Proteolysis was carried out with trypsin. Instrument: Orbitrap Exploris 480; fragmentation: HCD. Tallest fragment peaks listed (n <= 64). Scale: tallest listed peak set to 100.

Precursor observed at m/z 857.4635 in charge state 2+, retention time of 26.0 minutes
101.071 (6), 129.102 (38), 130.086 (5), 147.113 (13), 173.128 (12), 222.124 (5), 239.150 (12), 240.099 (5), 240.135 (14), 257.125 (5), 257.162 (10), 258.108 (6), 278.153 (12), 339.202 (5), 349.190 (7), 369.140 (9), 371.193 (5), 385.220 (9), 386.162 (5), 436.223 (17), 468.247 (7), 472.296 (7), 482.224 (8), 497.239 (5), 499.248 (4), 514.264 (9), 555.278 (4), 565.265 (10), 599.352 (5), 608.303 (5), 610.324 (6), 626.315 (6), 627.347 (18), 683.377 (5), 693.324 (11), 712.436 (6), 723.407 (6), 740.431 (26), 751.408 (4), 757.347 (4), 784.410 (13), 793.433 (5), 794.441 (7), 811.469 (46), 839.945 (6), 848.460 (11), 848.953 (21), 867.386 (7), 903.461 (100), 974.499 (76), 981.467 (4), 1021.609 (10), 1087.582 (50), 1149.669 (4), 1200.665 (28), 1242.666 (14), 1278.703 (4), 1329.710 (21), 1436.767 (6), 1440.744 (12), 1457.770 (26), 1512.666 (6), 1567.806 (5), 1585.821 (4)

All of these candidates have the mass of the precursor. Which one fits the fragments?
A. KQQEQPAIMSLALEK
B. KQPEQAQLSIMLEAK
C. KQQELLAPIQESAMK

Which one? C, KQQELLAPIQESAMK. In terms of matched b and y ions, the counts are 10 for A, 6 for B and 26 for C.

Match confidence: 0.99
What each peak is: 101.071 [Q immonium] | 129.102 [y1-18] | 130.086 [y1-17] | 147.113 [y1] | 239.150 [b2-18] | 240.099 [int. QE-18] | 240.135 [b2-17] | 257.125 [int. QQ] | 257.162 [b2] | 258.108 [int. QE] | 278.153 [y2] | 339.202 [int. PIQ] | 349.190 [y3] | 371.193 [int. QEL] | 385.220 [b3] | 436.223 [y4] | 468.247 [int. PIQE] | 497.239 [b4-17] | 499.248 [int. QQEL] | 514.264 [b4] | 555.278 [int. PIQES] | 565.265 [y5] | 599.352 [a5] | 610.324 [b5-17] | 626.315 [int. PIQESA] | 627.347 [b5] | 683.377 [b12(2+)] | 693.324 [y6] | 712.436 [a6] | 723.407 [b6-17] | 740.431 [b6] | 784.410 [b14(2+)] | 794.441 [b7-17] | 811.469 [b7] | 848.460 [parent-18(2+)] | 848.953 [parent-17(2+)] | 903.461 [y8] | 974.499 [y9] | 1021.609 [b9] | 1087.582 [y10] | 1149.669 [b10] | 1200.665 [y11] | 1278.703 [b11] | 1329.710 [y12] | 1436.767 [b13] | 1440.744 [y13-17] | 1457.770 [y13] | 1567.806 [b14] | 1585.821 [y14]